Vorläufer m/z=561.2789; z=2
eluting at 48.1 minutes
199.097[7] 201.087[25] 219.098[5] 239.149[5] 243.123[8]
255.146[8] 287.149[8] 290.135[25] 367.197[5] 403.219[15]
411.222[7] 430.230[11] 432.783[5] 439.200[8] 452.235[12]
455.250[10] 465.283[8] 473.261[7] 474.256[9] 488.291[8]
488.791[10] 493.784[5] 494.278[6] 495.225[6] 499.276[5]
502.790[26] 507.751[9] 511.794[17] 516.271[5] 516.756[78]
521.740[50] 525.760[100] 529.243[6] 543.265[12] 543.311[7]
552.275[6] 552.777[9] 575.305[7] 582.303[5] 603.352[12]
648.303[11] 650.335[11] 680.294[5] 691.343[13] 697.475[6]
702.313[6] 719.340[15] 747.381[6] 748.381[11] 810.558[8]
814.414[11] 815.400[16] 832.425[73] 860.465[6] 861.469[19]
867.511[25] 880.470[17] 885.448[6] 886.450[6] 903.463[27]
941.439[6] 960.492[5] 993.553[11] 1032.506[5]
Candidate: AKEAM[+15.9949]TAIAEA [moderate]; or MLSNTTAIAEA [very low]
The evidence is split between these peptides.
Labelled peaks (best match): {"y10++": 525.760, "b10++": 516.756, "b8": 832.425, "b9": 903.463, "y3": 290.135, "y2-H2O": 201.087, "b8-NH3": 815.400, "y4": 403.219, "b7": 719.340, "a7": 691.343, "b9++": 452.235, "b8-H2O": 814.414, "b6": 648.303, "y5": 474.256, "b10-H2O++": 507.751, "y6": 575.305, "precursor-H2O++": 552.275, "b9-H2O iso1": 886.450, "b7-NH3": 702.313, "b5-H2O": 529.243, "b9-H2O": 885.448, "b10": 1032.506, "y2": 219.098}

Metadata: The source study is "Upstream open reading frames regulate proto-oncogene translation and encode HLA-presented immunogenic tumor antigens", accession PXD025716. Source species: Homo sapiens. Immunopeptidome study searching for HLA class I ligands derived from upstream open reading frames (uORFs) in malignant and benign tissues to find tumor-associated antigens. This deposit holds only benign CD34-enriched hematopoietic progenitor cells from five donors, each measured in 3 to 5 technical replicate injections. Experimental condition: material: CD34-enriched hematopoietic progenitor cells from mobilized blood; clinical group: benign (no hematological malignancy); extract: HLA class I peptides (W6/32 immunoaffinity); method: nano-LC-MS/MS, Orbitrap Fusion Lumos, CID, positive. No protease was used to prepare these peptides. Fragmentation was done with CID.